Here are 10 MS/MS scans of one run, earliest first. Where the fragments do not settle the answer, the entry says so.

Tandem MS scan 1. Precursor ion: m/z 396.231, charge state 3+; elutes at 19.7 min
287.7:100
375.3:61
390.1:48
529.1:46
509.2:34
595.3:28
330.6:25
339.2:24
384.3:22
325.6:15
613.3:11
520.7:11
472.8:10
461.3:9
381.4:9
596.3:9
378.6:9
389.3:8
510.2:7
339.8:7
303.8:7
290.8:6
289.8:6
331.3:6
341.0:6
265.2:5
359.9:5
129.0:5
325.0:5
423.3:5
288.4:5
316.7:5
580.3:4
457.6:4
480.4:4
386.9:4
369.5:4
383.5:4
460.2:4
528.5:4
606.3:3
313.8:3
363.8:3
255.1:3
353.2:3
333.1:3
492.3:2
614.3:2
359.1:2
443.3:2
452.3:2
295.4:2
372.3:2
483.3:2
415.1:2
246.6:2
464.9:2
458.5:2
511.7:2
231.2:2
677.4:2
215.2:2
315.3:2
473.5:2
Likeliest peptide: EIVRDIKE[+57.0215]K
How sure: 55%
Other contenders: EIVRDIKEK[+57.0215] (prob. 10%); EIVRDIK[+57.0215]EK (prob. 5%)
Positional isomers that this scan does not fully resolve.
Assignments (best match): y(2) 333.1, y(3) 461.3, y(4)++ 287.7, y(6)++ 423.3, y(7)++ 472.8, y(8)++ 529.1, b(5) 613.3, b(5)-H2O 595.3, prec-H2O+++ 390.1, b(5)-H2O iso1 596.3, b(5) iso1 614.3

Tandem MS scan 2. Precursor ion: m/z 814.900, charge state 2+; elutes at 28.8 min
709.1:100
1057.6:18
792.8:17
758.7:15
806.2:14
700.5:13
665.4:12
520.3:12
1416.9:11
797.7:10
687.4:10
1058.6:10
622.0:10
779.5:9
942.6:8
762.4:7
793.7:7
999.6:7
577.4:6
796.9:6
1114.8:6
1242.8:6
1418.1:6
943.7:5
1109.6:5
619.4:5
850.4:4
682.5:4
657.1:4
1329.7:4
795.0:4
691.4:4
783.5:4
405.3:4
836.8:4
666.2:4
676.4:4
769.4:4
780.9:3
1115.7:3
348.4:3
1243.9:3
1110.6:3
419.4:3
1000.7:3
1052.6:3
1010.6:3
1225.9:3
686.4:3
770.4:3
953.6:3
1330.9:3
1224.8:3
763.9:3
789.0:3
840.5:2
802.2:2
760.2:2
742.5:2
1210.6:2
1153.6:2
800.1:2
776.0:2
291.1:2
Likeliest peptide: IVSSK[+57.0215]DYC[+57.0215]VTANSK
How sure: 65%
Other contenders: IVSSKD[+57.0215]YC[+57.0215]VTANSK (prob. 5%)
Positional isomers that this scan does not fully resolve.
Assignments (best match): y(3) 348.4, y(4) 419.4, y(5) 520.3, y(6) 619.4, y(7) 779.5, y(8) 942.6, y(9) 1057.6, y(10) 1242.8, y(10)++ 622.0, y(11) 1329.7, y(11)++ 665.4, y(12) 1416.9, y(12)++ 709.1, y(13)++ 758.7, b(6) 687.4, b(7) 850.4, b(8) 1010.6, b(9) 1109.6, b(10) 1210.6, y(7)-NH3 762.4, y(10)-H2O 1224.8, prec-H2O++ 806.2, y(8) iso1 943.7, y(9) iso1 1058.6, b(9) iso1 1110.6, y(10) iso1 1243.9, y(11) iso1 1330.9

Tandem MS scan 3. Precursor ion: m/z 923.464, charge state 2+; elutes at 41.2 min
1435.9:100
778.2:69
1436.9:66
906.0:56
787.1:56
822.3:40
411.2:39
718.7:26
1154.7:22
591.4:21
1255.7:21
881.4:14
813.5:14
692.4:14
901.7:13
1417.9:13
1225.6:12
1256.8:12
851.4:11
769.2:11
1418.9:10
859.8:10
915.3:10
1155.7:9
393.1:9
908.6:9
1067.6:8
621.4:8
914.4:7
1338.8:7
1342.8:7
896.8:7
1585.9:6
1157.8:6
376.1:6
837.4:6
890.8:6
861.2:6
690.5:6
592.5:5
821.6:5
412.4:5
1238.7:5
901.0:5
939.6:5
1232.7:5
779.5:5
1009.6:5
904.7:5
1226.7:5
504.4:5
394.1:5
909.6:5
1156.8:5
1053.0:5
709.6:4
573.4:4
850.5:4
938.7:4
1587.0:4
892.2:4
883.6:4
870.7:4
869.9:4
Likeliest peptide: C[+57.0215]LHPLASETFVSK[+57.0215]DGK
How sure: 35%
Other contenders: C[+57.0215]LHPLASETFVSKD[+57.0215]GK (prob. 30%); C[+57.0215]LHPLASETFVSKDGK[+57.0215] (prob. 5%)
Positional isomers that this scan does not fully resolve.
Assignments (best match): y(4) 504.4, y(5) 591.4, y(6) 690.5, y(7) 837.4, y(8) 938.7, y(9) 1067.6, y(10) 1154.7, y(11) 1225.6, y(12) 1338.8, y(13) 1435.9, y(13)++ 718.7, y(14)++ 787.1, b(3) 411.2, b(5) 621.4, b(6) 692.4, b(7) 779.5, b(8) 908.6, b(9) 1009.6, b(11) 1255.7, b(12) 1342.8, b(14)++ 822.3, y(5)-H2O 573.4, y(13)-H2O 1417.9, y(14)-H2O++ 778.2, b(3)-H2O 393.1, prec-NH3++ 915.3, b(3) iso1 412.4, y(5) iso1 592.5, b(8) iso1 909.6, y(10) iso1 1155.7, y(11) iso1 1226.7, b(11) iso1 1256.8, y(13)-H2O iso1 1418.9, y(13) iso1 1436.9

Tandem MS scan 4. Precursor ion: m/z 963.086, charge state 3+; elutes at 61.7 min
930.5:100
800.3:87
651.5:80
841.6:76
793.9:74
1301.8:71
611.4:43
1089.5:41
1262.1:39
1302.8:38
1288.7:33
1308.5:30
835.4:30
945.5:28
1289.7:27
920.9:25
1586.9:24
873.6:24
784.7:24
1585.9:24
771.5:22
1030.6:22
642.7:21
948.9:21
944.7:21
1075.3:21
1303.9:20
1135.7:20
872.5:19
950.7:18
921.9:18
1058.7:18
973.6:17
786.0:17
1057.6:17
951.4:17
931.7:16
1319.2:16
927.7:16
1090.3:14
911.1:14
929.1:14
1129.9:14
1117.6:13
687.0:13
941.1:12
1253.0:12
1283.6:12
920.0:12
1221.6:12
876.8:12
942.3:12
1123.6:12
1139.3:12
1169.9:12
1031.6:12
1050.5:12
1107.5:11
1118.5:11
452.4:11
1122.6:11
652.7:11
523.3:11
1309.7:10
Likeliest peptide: not identified

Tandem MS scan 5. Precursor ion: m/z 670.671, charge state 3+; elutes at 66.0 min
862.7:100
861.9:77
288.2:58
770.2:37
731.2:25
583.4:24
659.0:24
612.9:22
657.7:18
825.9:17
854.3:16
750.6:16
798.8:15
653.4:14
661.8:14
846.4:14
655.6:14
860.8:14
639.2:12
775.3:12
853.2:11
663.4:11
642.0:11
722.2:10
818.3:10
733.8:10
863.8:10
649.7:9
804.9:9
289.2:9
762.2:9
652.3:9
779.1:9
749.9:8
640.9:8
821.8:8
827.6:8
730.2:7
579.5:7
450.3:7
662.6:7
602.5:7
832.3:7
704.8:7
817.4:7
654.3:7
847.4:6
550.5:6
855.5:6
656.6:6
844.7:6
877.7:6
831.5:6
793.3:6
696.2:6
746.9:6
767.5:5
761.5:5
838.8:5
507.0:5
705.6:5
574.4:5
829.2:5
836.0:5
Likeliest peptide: [+57.0215]-SSKELEDMNQKLFDLR
How sure: 35%
Other contenders: SSK[+57.0215]ELEDMNQKLFDLR (prob. 30%); SSKE[+57.0215]LEDMNQKLFDLR (prob. 5%)
Positional isomers that this scan does not fully resolve.
Assignments (best match): y(2) 288.2, y(4) 550.5, y(5) 663.4, y(12)++ 761.5, y(13)++ 825.9, b(7) 846.4, b(13)++ 804.9, b(14)++ 861.9, b(15)+++ 612.9, b(12)++ or b(6) 731.2, b(7) iso1 847.4

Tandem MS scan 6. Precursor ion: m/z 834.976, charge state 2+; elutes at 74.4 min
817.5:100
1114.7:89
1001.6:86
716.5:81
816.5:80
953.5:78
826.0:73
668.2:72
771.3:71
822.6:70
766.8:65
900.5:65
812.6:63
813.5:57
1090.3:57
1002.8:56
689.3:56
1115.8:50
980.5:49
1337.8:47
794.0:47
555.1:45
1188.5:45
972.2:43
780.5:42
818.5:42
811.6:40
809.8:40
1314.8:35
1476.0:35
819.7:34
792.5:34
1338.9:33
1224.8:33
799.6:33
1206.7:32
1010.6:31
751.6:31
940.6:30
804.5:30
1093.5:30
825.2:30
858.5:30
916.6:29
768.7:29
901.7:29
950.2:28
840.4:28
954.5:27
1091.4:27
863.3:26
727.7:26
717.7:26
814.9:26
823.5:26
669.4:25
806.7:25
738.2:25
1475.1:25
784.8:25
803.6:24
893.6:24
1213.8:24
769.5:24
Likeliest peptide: HGC[+57.0215]TVLTALGTILK[+57.0215]K
How sure: 70%
Other contenders: HGC[+57.0215]TVLTALGTILKK[+57.0215] (prob. 5%)
Positional isomers that this scan does not fully resolve.
Assignments (best match): y(6) 716.5, y(8) 900.5, y(9) 1001.6, y(10) 1114.7, y(11) 1213.8, y(12) 1314.8, y(13)++ 738.2, b(5) 555.1, b(6) 668.2, b(8) 840.4, b(9) 953.5, b(10) 1010.6, b(12) 1224.8, b(13) 1337.8, b(11)-H2O 1093.5, prec-H2O++ 826.0, b(6) iso1 669.4, y(6) iso1 717.7, y(8) iso1 901.7, b(9) iso1 954.5, y(10) iso1 1115.8, b(13) iso1 1338.9

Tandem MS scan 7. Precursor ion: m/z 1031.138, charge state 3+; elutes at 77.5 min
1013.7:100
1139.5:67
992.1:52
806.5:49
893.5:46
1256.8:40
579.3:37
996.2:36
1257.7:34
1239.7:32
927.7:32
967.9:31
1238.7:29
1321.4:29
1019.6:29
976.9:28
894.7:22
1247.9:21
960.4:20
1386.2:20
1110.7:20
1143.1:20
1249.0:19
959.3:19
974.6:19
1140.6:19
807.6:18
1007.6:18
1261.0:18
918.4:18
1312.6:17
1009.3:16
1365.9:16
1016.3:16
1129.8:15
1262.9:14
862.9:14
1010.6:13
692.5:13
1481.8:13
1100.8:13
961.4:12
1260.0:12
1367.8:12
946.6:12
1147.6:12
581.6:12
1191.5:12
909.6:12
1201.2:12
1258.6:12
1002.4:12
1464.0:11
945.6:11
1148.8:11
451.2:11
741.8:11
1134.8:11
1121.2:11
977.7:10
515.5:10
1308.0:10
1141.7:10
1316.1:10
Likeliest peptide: LKEAQNTC[+57.0215]AMLTTFNEVDMSNIQEM[+15.9949]R at M+1
How sure: 50%
Other contenders: LKEAQNTC[+57.0215]AMLTTFN[+0.9840]EVDMSNIQEM[+15.9949]R (prob. 15%); LKEAQN[+0.9840]TC[+57.0215]AMLTTFNEVDMSNIQEM[+15.9949]R (prob. 5%); LKEAQ[+0.9840]NTC[+57.0215]AMLTTFNEVDMSNIQEM[+15.9949]R (prob. 5%)
Protein match: Dihydrolipoyllysine-residue succinyltransferase component of 2-oxoglutarate dehydrogenase complex, mitochondrial (Dlst, Q9D2G2) | Species: Mus musculus
Assignments (best match): y(3) 451.2, y(4) 579.3, y(5) 692.5, y(6) 806.5, y(7) 893.5, y(9) 1139.5, y(10) 1238.7, y(11) 1367.8, y(12) 1481.8, y(21)++ 1261.0, b(8) 945.6, b(10) 1147.6, b(17)++ 976.9, b(20)++ 1143.1, b(22)++ 1256.8, y(6) iso1 807.6, y(7) iso1 894.7, y(9) iso1 1140.6

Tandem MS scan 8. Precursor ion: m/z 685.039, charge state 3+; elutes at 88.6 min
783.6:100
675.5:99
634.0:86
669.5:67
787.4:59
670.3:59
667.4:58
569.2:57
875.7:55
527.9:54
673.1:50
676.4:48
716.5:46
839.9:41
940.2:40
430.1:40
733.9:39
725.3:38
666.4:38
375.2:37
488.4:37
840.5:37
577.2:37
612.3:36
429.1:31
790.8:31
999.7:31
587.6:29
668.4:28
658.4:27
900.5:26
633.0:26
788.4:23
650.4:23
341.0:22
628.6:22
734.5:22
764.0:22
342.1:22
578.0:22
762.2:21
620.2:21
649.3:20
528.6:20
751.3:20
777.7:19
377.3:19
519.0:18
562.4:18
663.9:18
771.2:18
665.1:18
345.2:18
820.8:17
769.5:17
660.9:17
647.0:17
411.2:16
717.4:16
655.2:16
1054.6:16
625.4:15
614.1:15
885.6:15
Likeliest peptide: [+57.0215]-RWLVLC[+57.0215]NPGLAEVIAER
How sure: 65%
Assignments: y(3) 375.2, y(4) 488.4, y(6) 716.5, y(7) 787.4, y(8) 900.5, y(10) 1054.6, y(10)++ 527.9, y(14)++ 771.2, b(4) 612.3, b(6) 885.6, b(9)++ 577.2, b(10)++ 634.0, b(11)++ 669.5, b(12)++ 733.9, b(13)++ 783.6, b(14)++ 839.9, b(15)++ 875.7, b(16)++ 940.2, y(7)-H2O 769.5, y(10)-H2O++ 519.0, y(6) iso1 717.4, y(7) iso1 788.4

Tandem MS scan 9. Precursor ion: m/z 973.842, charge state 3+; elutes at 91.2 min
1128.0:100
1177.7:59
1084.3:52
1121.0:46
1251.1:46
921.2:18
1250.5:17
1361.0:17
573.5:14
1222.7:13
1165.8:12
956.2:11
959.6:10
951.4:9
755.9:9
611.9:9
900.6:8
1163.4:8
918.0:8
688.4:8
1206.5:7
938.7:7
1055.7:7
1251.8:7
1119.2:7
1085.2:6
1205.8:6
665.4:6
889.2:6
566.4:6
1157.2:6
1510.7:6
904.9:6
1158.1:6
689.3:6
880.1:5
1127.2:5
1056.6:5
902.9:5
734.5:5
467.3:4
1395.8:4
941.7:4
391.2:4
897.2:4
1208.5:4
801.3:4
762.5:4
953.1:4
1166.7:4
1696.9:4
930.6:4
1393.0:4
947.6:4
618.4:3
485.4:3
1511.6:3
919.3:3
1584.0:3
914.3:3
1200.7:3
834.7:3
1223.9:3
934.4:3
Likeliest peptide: no confident match

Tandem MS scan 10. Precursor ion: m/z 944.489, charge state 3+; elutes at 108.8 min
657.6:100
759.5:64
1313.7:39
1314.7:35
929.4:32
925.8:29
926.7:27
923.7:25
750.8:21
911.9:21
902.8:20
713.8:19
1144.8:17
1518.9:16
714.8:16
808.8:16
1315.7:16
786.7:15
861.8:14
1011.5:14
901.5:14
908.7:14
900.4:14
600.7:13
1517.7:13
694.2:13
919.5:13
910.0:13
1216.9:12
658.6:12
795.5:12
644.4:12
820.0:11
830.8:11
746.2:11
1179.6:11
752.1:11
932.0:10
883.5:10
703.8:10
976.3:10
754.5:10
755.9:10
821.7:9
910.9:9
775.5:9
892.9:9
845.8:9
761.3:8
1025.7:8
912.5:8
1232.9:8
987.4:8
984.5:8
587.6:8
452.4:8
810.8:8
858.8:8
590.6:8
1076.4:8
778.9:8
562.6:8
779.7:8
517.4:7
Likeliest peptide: NVC[+57.0215]LMTDKNLSQLPPVQIVMDSLSK at M+1
How sure: 60%
Assignments: y(7) 779.7, y(11) 1216.9, y(12) 1313.7, y(12)++ 657.6, y(13)++ 713.8, y(15)++ 821.7, y(22)+++ 820.0, b(9) 1076.4, b(13) 1517.7, b(13)++ 759.5, y(7)-H2O 761.3, y(12) iso1 1314.7

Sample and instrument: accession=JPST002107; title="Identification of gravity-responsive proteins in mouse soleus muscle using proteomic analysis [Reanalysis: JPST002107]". Source organism: Mus musculus. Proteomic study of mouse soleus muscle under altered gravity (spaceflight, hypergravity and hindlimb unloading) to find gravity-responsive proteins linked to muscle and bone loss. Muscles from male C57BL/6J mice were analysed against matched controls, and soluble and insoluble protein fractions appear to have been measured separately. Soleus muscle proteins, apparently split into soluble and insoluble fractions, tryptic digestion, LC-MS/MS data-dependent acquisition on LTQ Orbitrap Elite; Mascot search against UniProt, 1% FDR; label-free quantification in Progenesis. Protease used: trypsin. Spectra from LTQ Orbitrap Elite, fragmentation method CID. Fragment masses are of low resolution, good to about 0.5 m/z.